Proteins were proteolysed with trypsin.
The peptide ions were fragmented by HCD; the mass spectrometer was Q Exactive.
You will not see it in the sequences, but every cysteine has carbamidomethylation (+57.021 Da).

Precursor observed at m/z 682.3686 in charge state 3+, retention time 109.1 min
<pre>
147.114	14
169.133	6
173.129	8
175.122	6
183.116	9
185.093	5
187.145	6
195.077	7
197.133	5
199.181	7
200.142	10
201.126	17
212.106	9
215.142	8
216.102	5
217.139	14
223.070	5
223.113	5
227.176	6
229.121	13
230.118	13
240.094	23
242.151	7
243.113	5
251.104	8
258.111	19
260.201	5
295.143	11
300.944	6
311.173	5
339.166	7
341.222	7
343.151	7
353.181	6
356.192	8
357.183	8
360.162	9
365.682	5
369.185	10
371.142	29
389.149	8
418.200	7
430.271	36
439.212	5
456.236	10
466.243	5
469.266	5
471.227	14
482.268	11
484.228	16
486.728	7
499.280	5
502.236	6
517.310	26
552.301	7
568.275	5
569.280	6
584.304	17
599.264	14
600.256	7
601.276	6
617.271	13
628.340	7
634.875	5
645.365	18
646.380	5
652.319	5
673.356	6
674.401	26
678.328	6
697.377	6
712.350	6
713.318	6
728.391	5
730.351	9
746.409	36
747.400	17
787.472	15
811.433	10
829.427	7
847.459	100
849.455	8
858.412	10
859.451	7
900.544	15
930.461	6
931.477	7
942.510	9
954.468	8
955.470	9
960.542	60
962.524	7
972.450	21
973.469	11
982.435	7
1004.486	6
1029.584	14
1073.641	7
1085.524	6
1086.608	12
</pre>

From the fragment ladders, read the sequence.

The precursor at m/z 682.3686, charge 3+, has a neutral mass of 2044.084 Da.

The y ladder begins at 19.018 (water plus a proton) and is read from the C-terminus:
y1 147.114: +128.096 = K
y 430.271: +283.157 = a gap (residues unknown)
y 517.310: +87.039 = S
y 645.365: +128.055 = Q
y 746.409: +101.044 = T
y 847.459: +101.050 = T
y 960.542: +113.083 = L/I
y 1073.641: +113.099 = L/I
Beyond the last y ion, up to the whole peptide (MH+): 971.45 = a gap (residues unknown)

Take a proton (1.007) as the start and read the b series from the N-terminus:
b2 258.111: +257.104 = a gap that fits A + W, or E + Q (order open)
b3 389.149: +131.038 = M
b4 502.236: +113.087 = L/I
b5 617.271: +115.035 = D
b6 730.351: +113.080 = L/I
b7 858.412: +128.061 = Q
b8 972.450: +114.038 = N
b9 1085.524: +113.074 = L/I

Putting the steps together: [gap 257.104]MLDLQNLLTTQS[gap 283.157]K. This is not a full sequence. Each L may be isoleucine.

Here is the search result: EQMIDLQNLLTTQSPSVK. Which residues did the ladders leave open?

The gap of 257.104 is EQ, calculated 257.101.
The gap of 283.157 is PSV, calculated 283.153.
Its calculated mass is 2044.051 Da, and the precursor gives 2044.084.

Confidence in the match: 0.99
Peaks accounted for: 147.114 [y1], 185.093 [int(SP)], 187.145 [int(LT-CO)], 199.181 [int(LL-CO)], 201.126 [int(ID-CO)], 215.142 [int(LT)], 216.102 [int(QS)], 227.176 [int(LL)], 229.121 [int(ID)], 230.118 [a2], 240.094 [b2-H2O], 242.151 [int(LQ)], 243.113 [int(QN)], 258.111 [b2], 341.222 [int(NLL)], 357.183 [int(DLQ)], 360.162 [int(MID)], 371.142 [b3-H2O], 389.149 [b3], 418.200 [int(TTQS)], 430.271 [y4], 471.227 [int(DLQN)], 484.228 [b4-H2O], 502.236 [b4], 517.310 [y5], 599.264 [b5-H2O], 617.271 [b5], 628.340 [y6-NH3], 645.365 [y6], 712.350 [b6-H2O], 713.318 [b6-NH3], 728.391 [y7-H2O], 730.351 [b6], 746.409 [y7], 847.459 [y8], 858.412 [b7], 960.542 [y9], 972.450 [b8], 1073.641 [y10], 1085.524 [b9]